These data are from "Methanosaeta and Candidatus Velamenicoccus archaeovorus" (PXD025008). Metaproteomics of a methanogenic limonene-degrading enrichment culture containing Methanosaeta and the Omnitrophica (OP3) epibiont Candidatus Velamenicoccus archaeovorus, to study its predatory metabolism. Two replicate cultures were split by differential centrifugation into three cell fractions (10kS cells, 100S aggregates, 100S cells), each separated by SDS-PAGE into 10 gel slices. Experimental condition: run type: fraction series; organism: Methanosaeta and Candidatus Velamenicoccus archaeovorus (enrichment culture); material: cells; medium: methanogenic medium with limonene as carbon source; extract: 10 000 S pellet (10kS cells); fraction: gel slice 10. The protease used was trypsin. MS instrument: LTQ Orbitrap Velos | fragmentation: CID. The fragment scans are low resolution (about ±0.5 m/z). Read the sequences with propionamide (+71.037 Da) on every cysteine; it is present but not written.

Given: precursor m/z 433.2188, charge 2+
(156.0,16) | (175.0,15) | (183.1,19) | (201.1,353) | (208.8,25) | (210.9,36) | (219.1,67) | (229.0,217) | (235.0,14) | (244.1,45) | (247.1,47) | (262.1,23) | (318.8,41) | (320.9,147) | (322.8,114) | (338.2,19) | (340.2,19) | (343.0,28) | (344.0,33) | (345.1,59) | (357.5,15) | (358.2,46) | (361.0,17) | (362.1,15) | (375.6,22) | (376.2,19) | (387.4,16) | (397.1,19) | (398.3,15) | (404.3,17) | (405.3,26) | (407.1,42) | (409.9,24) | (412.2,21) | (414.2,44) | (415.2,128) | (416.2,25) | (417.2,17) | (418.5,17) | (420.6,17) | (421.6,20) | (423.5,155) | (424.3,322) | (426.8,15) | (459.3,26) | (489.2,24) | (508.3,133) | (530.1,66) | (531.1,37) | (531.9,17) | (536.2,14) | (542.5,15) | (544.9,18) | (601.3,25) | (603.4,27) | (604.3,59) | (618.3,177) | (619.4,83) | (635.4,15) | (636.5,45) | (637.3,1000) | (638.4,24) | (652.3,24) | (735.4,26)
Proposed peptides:
1) DIETYPK (95%)
Molecular formula: C39H60N8O14; Calculated mass: 864.4229 Da; Intensity explained: 53%; Order not shown by the fragments: D1-I2, P6-K7
Marked peaks:
m/z 244.1: y2
m/z 407.1: y3
m/z 508.3: y4
m/z 637.3: y5
m/z 229.0: b2
m/z 358.2: b3
m/z 459.3: b4
m/z 604.3: b5-H2O
m/z 201.1: a2
m/z 424.3: precursor-H2O²⁺
m/z 638.4: y5 13C